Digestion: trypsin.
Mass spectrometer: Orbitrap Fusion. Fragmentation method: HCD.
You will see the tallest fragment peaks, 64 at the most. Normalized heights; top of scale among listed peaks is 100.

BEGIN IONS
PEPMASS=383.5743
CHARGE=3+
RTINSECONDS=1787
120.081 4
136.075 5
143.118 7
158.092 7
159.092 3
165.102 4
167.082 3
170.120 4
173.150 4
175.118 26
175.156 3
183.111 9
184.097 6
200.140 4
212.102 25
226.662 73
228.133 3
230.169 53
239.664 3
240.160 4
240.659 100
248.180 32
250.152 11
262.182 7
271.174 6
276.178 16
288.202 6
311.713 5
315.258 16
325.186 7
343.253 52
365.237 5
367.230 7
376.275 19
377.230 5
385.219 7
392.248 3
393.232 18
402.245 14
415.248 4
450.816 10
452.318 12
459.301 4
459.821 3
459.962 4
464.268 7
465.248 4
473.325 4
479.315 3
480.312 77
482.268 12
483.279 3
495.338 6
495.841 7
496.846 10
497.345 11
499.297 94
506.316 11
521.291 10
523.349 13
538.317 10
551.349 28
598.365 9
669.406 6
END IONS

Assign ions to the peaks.
  175.118 y1
  288.202 y2
  402.245 y3
  499.297 y4
  250.152 y4²⁺
  598.365 y5
  669.406 y6
  343.253 b1
  480.312 b2
  240.659 b2²⁺
  551.349 b3
  276.178 b3²⁺
  158.092 y1-NH3
  271.174 y2-NH3
  385.219 y3-NH3
  482.268 y4-NH3
  365.237 b5-H2O²⁺
  315.258 a1
  452.318 a2
  523.349 a3
  200.140 int(NL-CO)
  212.102 int(PN)
  228.133 int(NL)
  325.186 int(PNL)
  230.169 whole tag

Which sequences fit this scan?
(+229.16)-LHAVPNLR
Estimated confidence: 0.99

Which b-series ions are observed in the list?
b1, b2 and b3.

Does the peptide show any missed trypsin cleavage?
The peptide contains none.